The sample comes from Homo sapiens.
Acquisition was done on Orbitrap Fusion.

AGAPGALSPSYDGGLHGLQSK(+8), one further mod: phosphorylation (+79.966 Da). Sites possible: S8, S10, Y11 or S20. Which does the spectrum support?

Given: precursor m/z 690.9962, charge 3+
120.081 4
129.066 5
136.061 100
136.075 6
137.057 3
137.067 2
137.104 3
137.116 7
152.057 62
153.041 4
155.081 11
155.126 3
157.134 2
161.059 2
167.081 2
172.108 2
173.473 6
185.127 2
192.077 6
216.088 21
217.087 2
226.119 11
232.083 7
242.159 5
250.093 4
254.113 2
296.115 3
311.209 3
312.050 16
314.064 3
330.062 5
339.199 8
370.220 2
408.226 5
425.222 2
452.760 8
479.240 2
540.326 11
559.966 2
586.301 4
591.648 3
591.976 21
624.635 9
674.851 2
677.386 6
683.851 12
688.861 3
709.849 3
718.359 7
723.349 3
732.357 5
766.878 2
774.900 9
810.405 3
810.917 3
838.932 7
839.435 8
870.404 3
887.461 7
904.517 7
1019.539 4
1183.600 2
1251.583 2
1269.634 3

ion(s): y13++ at 683.851 and y12+ at 1269.634 | fits: S8 | does not fit: S10. S8 fits y13++ at 683.851 and y12+ at 1269.634; the alternative, Y11, fails to. S8 fits y9++ at 452.760, y5+ at 540.326 and y13++ at 683.851; the alternative, S20, fails to. Localized to S8: AGAPGALS(ph)PSYDGGLHGLQSK(+8).

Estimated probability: 0.98
Peak annotations:
129.07  b2+
136.08  imm Y
137.12  y1-H2O+
155.13  y1+
172.11  a3+
226.12  internal-GAP
242.16  y2+
339.20  y6++
370.22  y3+
425.22  b6+
452.76  y9++
540.33  y5+
624.64  y18+++
674.85  y13-H2O++
677.39  y6+
683.85  y13++
718.36  y14-H3PO4++
774.90  y15-H3PO4++
838.93  y17-H3PO4++
839.44  y17-H3PO4++ isotope
904.52  y9+
1019.54  y10+
1269.63  y12+